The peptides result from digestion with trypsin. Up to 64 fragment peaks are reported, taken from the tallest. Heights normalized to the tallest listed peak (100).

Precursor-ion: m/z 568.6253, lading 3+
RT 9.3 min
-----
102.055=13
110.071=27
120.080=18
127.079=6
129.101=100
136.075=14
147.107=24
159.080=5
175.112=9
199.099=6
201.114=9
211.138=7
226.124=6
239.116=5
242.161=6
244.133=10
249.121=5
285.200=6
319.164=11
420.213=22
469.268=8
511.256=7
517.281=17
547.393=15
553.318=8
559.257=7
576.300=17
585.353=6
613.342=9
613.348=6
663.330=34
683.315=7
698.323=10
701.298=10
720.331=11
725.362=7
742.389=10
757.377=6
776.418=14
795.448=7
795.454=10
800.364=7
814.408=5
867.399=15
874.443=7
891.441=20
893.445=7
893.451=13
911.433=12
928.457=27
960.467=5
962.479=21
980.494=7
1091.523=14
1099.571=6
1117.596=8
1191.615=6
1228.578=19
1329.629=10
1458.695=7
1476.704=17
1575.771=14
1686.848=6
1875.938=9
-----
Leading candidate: KVFTHEADLSGVTGDK, probability 99%
Mods: none | Calculated monoisotopic mass: 1702.8526 Da | Share of listed intensity explained: 45% | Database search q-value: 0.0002 | Peptide ends: one end was not made by the enzyme
Peak assignments: 102.055 [imm E]; 110.071 [imm H]; 120.080 [imm F]; 239.116 [int. TH]; 244.133 [y2-H2O]; 319.164 [y3]; 420.213 [y4]; 576.300 [y6]; 585.353 [a5]; 613.348 [b5]; 663.330 [y7]; 725.362 [b6-NH3]; 742.389 [b6]; 776.418 [y8]; 891.441 [y9]; 911.433 [b8-NH3]; 928.457 [b8]; 962.479 [y10]; 1091.523 [y11]; 1228.578 [y12]; 1329.629 [y13]; 1458.695 [y14-H2O]; 1476.704 [y14]; 1575.771 [y15]